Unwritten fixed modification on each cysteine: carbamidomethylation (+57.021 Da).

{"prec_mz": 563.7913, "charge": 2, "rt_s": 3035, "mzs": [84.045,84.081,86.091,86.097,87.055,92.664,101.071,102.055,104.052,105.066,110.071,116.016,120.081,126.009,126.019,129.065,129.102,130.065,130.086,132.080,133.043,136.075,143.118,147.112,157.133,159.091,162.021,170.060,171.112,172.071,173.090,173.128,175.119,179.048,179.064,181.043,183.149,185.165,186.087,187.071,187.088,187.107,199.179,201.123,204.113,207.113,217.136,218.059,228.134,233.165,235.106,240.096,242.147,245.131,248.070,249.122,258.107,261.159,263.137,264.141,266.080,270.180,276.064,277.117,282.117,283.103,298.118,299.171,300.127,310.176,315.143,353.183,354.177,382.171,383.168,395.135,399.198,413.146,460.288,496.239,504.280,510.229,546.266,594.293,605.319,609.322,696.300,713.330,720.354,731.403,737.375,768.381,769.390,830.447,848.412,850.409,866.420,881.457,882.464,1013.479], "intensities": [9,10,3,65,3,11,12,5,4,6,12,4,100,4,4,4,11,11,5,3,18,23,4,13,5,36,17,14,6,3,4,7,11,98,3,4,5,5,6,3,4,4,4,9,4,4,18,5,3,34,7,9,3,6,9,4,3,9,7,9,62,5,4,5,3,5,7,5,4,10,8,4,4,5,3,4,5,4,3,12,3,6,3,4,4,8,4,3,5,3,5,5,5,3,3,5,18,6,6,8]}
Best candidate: LFEQLGEYK 98%
Modifications: none; Molecular formula: C53H79N11O16; Precursor error: -2.3 ppm; Explained intensity: 37%; Bonds covered: 7 of 8; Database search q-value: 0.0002; Precursor neutral mass: 1125.568 Da; Residues whose order the peaks leave open: G6-E7
Peak labels: 84.045 = E-H2O immonium; 84.081 = K-NH3 immonium; 86.097 = L/I immonium; 101.071 = Q immonium; 102.055 = E immonium; 120.081 = F immonium; 129.102 = y(1)-H2O; 130.086 = y(1)-NH3; 136.075 = Y immonium; 147.112 = y(1); 233.165 = a(2); 261.159 = b(2); 299.171 = internal-QLG; 310.176 = y(2); 496.239 = y(4); 609.322 = y(5); 720.354 = y(6)-NH3; 737.375 = y(6); 848.412 = y(7)-H2O; 866.420 = y(7); 1013.479 = y(8)

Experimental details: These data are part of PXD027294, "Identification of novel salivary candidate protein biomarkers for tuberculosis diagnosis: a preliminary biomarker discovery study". organism=Homo sapiens. Recorded for this sample: material: saliva. The peptides result from digestion with trypsin. Mass spectrometer: Q Exactive. Fragmentation method: HCD.